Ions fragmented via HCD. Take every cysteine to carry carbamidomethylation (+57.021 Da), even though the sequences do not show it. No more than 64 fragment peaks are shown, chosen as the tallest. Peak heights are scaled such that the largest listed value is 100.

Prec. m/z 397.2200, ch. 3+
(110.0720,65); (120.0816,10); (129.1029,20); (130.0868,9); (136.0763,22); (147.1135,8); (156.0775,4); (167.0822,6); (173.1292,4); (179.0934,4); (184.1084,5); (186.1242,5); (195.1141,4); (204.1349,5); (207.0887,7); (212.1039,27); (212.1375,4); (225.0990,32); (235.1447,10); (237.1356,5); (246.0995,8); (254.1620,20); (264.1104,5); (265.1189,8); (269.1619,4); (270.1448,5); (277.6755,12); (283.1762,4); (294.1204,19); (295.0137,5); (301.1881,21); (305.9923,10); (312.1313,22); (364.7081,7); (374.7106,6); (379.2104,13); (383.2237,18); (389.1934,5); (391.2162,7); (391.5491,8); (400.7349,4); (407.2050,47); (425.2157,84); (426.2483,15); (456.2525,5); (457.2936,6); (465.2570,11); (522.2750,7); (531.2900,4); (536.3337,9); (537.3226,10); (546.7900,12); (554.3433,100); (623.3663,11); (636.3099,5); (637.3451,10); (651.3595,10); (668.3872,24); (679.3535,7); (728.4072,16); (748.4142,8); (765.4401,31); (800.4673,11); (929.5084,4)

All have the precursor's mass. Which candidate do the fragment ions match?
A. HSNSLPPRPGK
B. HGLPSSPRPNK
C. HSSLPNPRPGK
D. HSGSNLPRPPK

C; HSSLPNPRPGK.

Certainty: 99%
Fragment ions: {"147.11": "y1", "204.13": "y2", "301.19": "y3", "457.29": "y4", "554.34": "y5", "277.68": "y5^2+", "668.39": "y6", "765.44": "y7", "383.22": "y7^2+", "225.10": "b2", "312.13": "b3", "425.22": "b4", "522.28": "b5", "636.31": "b6", "129.10": "y1-H2O", "130.09": "y1-NH3", "186.12": "y2-H2O", "283.18": "y3-H2O", "269.16": "y5-NH3^2+", "651.36": "y6-NH3", "748.41": "y7-NH3", "374.71": "y7-NH3^2+", "207.09": "b2-H2O", "294.12": "b3-H2O", "407.21": "b4-H2O", "391.22": "p-H2O^3+", "391.55": "p-NH3^3+", "184.11": "int PN-CO", "212.10": "int PN", "254.16": "int PR", "465.26": "int PNPR", "110.07": "H immonium"}